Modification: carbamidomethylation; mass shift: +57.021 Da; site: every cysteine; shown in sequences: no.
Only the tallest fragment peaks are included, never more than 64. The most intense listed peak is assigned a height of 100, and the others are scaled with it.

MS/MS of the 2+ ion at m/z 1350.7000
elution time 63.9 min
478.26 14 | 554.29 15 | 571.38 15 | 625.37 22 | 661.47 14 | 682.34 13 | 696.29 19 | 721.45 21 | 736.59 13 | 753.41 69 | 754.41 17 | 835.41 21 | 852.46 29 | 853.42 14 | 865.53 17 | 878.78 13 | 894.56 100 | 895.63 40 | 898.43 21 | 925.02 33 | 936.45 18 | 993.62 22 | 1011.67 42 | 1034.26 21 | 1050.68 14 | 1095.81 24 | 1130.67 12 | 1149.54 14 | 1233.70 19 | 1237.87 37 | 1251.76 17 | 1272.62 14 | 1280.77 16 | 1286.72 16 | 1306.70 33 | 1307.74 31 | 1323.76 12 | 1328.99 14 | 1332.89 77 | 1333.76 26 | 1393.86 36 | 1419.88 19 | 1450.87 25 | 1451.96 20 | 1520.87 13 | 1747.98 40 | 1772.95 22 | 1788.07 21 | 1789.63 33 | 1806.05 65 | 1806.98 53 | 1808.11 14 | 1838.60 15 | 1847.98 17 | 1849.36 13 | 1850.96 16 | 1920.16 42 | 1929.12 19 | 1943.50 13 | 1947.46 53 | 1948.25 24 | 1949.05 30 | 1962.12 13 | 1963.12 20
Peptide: VGPWANLRPGTMLGPQ[Deamidated]ATVGAFTETK - about even; alternatively VGPWANLRPGTMLGPQATVGAFTETK at M+1 - less likely
The extra dalton could be deamidation or an isotope peak.
Source protein: Bifunctional protein GlmU (glmU, A0A9X5LSL4)
Location: 342-367
Precursor neutral mass: 2699.385 Da
Ions assigned for the leading candidate:
* 478.26 = y4
* 625.37 = y5 or b6
* 696.29 = y6
* 721.45 = b7-17
* 753.41 = y7
* 754.41 = y7+i
* 835.41 = y8-17
* 852.46 = y8
* 853.42 = y8+i
* 894.56 = b8
* 895.63 = b8+i
* 925.02 = b18^2
* 936.45 = y9-17
* 1095.81 = y21^2
* 1233.70 = y12-17
* 1280.77 = b12
* 1307.74 = y13
* 1393.86 = b13
* 1450.87 = b14
* 1451.96 = b14+i
* 1747.98 = b17
* 1806.98 = y18
* 1808.11 = y18+i
* 1963.12 = y19

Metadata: The specimen is from Cutibacterium granulosum DSM 20700. The protease here was trypsin. How were the spectra acquired? On Orbitrap Fusion Lumos, using CID. Fragment tolerance: 0.5 m/z.